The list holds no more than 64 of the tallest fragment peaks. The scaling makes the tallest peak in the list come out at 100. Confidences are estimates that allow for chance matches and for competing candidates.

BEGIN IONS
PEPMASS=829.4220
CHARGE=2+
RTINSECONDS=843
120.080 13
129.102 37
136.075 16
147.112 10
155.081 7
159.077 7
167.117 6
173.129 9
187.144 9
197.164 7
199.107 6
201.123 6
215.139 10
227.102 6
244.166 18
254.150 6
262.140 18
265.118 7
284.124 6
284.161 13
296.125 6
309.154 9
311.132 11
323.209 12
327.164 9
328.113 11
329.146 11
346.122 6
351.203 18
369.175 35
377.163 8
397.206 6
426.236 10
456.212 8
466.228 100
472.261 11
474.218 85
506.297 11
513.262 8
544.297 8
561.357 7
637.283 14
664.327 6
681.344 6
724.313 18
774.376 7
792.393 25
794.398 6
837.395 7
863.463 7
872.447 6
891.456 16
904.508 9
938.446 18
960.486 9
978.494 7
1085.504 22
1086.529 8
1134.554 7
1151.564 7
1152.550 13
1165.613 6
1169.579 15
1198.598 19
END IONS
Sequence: ASSTLLFTLSYPDDK, 99%
Mods: none | Molecular formula: C75H116N16O26 | Monoisotopic mass: 1656.8247 Da | Precursor error: +2.9 ppm | Share of listed intensity explained: 37% | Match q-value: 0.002 | Observed mass: 1656.829 Da
Peak assignments:
ion	m/z
y1	147.112
y2	262.140
y3	377.163
y4	474.218
y5	637.283
y6	724.313
y7	837.395
y8	938.446
y9	1085.504
y10	1198.598
b2	159.077
y1-H2O	129.102
y4-H2O	456.212
b4-H2O	329.146
internal PDD	328.113
immonium F	120.080
immonium Y	136.075

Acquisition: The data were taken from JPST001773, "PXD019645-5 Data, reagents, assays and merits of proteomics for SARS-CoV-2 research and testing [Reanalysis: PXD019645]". The protein sample was treated with trypsin for digestion. These spectra were measured on Orbitrap Fusion Lumos.